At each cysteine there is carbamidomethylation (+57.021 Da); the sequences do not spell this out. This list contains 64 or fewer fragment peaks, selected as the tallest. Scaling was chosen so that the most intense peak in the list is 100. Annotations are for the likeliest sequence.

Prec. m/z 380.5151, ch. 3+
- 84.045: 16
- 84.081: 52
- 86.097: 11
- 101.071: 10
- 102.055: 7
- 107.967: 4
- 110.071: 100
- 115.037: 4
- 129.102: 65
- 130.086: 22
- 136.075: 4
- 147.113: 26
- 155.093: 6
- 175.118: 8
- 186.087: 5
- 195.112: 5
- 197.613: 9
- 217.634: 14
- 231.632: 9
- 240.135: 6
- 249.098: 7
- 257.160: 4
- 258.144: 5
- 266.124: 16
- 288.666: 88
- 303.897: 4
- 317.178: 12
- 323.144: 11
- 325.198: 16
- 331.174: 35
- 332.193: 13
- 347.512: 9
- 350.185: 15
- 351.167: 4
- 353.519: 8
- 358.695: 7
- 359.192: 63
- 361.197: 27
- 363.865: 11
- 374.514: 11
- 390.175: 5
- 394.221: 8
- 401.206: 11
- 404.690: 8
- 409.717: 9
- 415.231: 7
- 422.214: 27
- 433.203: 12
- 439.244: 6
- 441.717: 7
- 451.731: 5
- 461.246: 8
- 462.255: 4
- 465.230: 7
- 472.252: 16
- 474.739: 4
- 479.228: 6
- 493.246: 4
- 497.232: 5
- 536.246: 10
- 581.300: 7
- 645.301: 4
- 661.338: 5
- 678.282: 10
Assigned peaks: 110.071 -> immonium H, 175.118 -> y1, 231.632 -> b4²⁺, 325.198 -> b3, 361.197 -> y2, 374.514 -> precursor-H2O³⁺, 390.175 -> b7²⁺, 462.255 -> b4, 678.282 -> y5
Ranking:
1. RPAHSDDWR (85%)
Molecular formula: C48H70N18O15; Calculated monoisotopic mass: 1138.5268 Da; Matched intensity: 20%; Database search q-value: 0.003; Protein: Phospholipase D2 (PLD2, O14939); Residues: 374-382; Organism: Homo sapiens; Stretches of unproven order: R1-A3, S5-D7

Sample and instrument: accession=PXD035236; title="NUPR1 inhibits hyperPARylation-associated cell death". Sample source (organism): Homo sapiens. Recorded for this sample: strain: MiaPaCa-2; material: cell lysate immunoprecipitate; genotype: Flag-NUPR1 overexpression; treatment: glucose starvation; time: 24 h; extract: anti-Flag immunoprecipitation. The digest was prepared with trypsin. Setup: Q Exactive Plus, HCD.